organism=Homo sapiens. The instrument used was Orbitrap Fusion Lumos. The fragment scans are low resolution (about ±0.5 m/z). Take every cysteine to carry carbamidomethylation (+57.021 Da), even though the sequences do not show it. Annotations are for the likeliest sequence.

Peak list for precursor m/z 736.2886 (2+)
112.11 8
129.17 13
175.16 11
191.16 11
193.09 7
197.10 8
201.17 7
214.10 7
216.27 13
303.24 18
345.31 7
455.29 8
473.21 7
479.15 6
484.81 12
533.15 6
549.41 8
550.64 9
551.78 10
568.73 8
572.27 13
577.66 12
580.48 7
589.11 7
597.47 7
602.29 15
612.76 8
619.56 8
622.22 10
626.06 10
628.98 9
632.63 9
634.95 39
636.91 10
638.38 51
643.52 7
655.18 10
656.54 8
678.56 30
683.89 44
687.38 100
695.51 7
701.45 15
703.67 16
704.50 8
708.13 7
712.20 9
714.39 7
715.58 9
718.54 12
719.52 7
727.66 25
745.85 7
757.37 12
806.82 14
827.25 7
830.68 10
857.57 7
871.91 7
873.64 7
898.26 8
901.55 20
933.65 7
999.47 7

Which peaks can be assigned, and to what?
129.17 b2 | 175.16 y1 | 216.27 b3 | 455.29 b5-18 | 473.21 b5 | 602.29 y6-98 | 628.98 y11^2+ | 643.52 y5 | 687.38 precursor-98^2+ | 701.45 y7-98 | 727.66 precursor-18^2+ | 901.55 y9-98 | 999.47 y9

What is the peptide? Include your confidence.
AGSQEAEVGS[+79.9663]DGER [high, 99%]

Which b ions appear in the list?
b2, b3 and b5.

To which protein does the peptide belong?
F-box only protein 10 (FBXO10, Q9UK96), residues 333 to 346.